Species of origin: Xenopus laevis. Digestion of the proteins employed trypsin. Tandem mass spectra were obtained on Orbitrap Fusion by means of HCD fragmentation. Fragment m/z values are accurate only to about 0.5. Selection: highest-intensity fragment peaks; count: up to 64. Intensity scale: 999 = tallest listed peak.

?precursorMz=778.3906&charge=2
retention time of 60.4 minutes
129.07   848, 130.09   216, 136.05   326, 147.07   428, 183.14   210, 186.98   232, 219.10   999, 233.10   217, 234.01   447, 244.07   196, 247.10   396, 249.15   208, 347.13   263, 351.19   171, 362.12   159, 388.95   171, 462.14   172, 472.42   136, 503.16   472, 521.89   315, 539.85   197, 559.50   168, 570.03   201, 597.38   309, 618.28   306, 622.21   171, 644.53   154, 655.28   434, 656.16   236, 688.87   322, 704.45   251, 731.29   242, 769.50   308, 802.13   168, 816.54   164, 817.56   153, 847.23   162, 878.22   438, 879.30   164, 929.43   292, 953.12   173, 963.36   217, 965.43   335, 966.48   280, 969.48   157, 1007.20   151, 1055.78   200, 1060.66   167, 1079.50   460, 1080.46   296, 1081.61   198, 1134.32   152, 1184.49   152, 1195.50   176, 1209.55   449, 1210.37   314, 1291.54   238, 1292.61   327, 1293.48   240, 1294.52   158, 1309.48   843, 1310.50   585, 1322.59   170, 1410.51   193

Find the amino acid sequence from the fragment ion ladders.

Precursor m/z 778.3906 at 2+ works out to 1554.767 Da neutral mass.

y series, reading in from the C-terminus, initial value water plus a proton (19.018):
y1 147.07: +128.05 = K/Q
y2 234.01: +86.94 = S
y3 347.13: +113.12 = L/I
y4 462.14: +115.01 = D
y5 618.28: +156.14 = R
y6 731.29: +113.01 = L/I
y ion 965.43: +234.14 = a stretch of undetermined residues
y ion 1079.50: +114.07 = N
y ion 1309.48: +229.98 = a gap that may be D + D, or E + T, or M + V (this step gives no order)
Beyond the last y ion, up to the whole peptide (MH+): 246.29 = a gap that may be D + M, or F + V, or M(+15.99) + V (this step gives no order)

Here is the b series, read from the N-terminus and starting from a proton (1.007):
b2 247.10: +246.09 = a gap that may be D + M, or F + V, or M(+15.99) + V (this step gives no order)
b3 362.12: +115.02 = D
b ion 1209.55: +847.43 = a stretch of undetermined residues
b ion 1322.59: +113.04 = L/I
From the final b ion to the full peptide (MH+, water subtracted): 215.17 = a gap that may be K/Q + S, or N + T (this step gives no order)

The complement of y 1079.50 lies 115.16 from b 362.12: D

Putting the steps together: {246.09}DDN{234.14}LRDLS(K/Q). This is not a full sequence. L = Leu or Ile.

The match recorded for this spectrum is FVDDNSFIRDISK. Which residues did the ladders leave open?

246.09 = FV (calculated 246.137)
234.14 = SF (calculated 234.100)
Its calculated mass is 1554.768 Da, and the precursor gives 1554.767.

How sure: 99%
Ion assignments: y1 147.07 | y2 234.01 | y3 347.13 | y4 462.14 | y5 618.28 | y6 731.29 | y8 965.43 | y9 1079.50 | y11 1309.48 | y11++ 655.28 | b2 247.10 | b3 362.12 | b10 1209.55 | b11 1322.59 | y1-H2O 129.07 | y11-H2O 1291.54 | a2 219.10 | precursor-H2O++ 769.50 | y9 isotope 1080.46 | b10 isotope 1210.37 | y11 isotope 1310.50